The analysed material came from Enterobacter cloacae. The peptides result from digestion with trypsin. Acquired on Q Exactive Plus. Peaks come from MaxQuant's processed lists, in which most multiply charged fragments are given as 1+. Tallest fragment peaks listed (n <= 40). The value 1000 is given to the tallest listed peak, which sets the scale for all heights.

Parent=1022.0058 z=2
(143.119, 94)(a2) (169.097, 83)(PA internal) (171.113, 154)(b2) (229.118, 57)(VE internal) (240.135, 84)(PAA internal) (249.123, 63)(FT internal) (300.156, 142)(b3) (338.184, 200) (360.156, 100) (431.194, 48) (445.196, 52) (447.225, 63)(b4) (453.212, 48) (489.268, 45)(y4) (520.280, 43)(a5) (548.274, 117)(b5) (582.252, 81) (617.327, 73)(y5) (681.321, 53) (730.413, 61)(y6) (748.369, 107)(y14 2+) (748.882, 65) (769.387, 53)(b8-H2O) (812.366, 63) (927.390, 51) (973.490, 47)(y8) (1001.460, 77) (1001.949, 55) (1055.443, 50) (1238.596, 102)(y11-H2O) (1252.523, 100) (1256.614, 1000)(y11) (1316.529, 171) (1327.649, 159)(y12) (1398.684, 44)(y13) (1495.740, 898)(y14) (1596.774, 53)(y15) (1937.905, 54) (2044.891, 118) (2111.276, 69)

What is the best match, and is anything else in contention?
AVEFTPAAPGENEIQVENK (99%)

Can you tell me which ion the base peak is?
m/z 1256.614 is due to y11, that is, the last 11 residues (PGENEIQVENK), charge 1+.